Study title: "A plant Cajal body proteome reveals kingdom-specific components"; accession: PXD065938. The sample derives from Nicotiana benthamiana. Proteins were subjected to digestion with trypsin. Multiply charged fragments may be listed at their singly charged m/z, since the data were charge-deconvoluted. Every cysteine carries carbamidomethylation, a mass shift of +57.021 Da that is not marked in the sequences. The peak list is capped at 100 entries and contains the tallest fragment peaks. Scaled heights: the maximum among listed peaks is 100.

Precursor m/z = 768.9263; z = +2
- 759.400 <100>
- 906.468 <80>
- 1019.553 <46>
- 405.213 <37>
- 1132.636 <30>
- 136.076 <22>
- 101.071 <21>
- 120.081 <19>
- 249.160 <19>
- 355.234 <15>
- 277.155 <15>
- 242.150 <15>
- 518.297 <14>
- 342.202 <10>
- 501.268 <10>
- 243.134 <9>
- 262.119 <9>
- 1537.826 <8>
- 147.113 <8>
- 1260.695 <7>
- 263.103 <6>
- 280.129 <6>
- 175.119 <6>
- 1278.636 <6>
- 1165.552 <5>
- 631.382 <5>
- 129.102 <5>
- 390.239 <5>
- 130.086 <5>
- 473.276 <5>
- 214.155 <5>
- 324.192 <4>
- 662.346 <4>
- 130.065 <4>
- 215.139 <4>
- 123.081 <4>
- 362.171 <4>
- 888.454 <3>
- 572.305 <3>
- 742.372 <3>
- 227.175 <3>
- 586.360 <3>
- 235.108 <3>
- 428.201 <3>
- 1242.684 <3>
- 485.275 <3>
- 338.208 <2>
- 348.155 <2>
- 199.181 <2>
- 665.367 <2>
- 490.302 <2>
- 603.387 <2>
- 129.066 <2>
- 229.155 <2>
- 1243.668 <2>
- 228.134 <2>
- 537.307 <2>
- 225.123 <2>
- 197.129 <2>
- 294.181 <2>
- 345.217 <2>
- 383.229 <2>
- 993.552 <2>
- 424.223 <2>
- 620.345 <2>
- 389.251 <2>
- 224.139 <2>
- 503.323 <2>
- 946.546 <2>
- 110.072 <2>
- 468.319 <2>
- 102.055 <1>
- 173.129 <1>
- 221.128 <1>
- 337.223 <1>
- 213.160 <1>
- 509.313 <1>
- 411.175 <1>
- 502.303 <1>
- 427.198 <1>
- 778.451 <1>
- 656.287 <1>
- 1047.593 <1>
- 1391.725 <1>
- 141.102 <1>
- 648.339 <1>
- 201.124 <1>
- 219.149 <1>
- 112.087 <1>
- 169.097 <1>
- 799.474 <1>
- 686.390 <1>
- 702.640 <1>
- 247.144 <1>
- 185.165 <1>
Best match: YLQLLFPGSELTR
Match probability: 99%
Other possibilities: n/a
Elemental formula: C72H113N17O20 | Monoisotopic mass: 1535.8348 Da | Error: +2.1 ppm | Intensity explained: 76% | Cleavages seen: 9 of 12 | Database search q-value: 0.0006 | Order not shown by the fragments: Y1-L2, G8-S9, L11-T12
What each peak is: 175.119: y1 +R; 389.251: y3 +LT; 662.346: y6 +GSE; 759.400: y7 +P; 906.468: y8 +F; 1132.636: y10 +LL; 1260.695: y11 +Q; 277.155: b2 +YL; 405.213: b3 +Q; 518.297: b4 +L; 631.382: b5 +L; 778.451: b6 +F; 1019.553: b9 +PGS; 742.372: y7-NH3; 888.454: y8-H2O; 1242.684: y11-H2O; 501.268: b4-NH3; 1243.668: b11-H2O; 249.160: a2; 490.302: a4; 603.387: a5; 197.129: internal-LT-H2O; 199.181: internal-LL-CO; 214.155: internal-LQ-CO; 215.139: internal-LT; 225.123: internal-EL-H2O; 227.175: internal-LL; 242.150: internal-LQ; 243.134: internal-EL; 355.234: internal-LQL; 468.319: internal-LQLL; 502.303: internal-QLLF; 101.071: imm(Q); 102.055: imm(E); 112.087: imm(R-NH3); 120.081: imm(F); 136.076: imm(Y)